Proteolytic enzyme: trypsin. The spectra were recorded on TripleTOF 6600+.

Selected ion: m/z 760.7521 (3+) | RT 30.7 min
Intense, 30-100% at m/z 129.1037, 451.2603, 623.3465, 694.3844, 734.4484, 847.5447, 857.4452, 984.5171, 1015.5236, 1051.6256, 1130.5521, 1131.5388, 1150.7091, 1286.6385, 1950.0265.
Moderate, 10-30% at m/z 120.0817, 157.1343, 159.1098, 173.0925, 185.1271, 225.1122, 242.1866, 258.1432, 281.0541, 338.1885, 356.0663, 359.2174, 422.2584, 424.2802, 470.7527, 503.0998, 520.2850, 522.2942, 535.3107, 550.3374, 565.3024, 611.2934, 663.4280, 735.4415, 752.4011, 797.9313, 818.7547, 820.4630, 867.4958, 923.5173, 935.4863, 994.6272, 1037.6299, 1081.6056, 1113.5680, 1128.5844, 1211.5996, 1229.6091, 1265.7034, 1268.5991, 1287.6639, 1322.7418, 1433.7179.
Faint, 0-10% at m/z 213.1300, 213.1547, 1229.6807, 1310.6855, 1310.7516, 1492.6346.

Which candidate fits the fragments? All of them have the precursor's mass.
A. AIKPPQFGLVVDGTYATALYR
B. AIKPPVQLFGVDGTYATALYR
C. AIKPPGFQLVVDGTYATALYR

B (AIKPPVQLFGVDGTYATALYR).

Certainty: 0.99
Assignments:
- imm(F), 120.0817
- a2, 157.1343
- internal AT, 173.0925
- b2, 185.1271
- internal IK, 242.1866
- y2, 338.1885
- b7-NH3^2, 359.2174
- b8^2, 424.2802
- y3, 451.2603
- y8-H2O^2, 470.7527
- y4, 522.2942
- y5, 623.3465
- y6, 694.3844
- b7, 734.4484
- b8, 847.5447
- y7, 857.4452
- y18^2, 984.5171
- b9, 994.6272
- y9, 1015.5236
- b10, 1051.6256
- y10, 1130.5521
- b11, 1150.7091
- y11-H2O, 1211.5996
- y11, 1229.6091
- b12, 1265.7034
- y12, 1286.6385
- b13, 1322.7418
- y13, 1433.7179
- y18-H2O, 1950.0265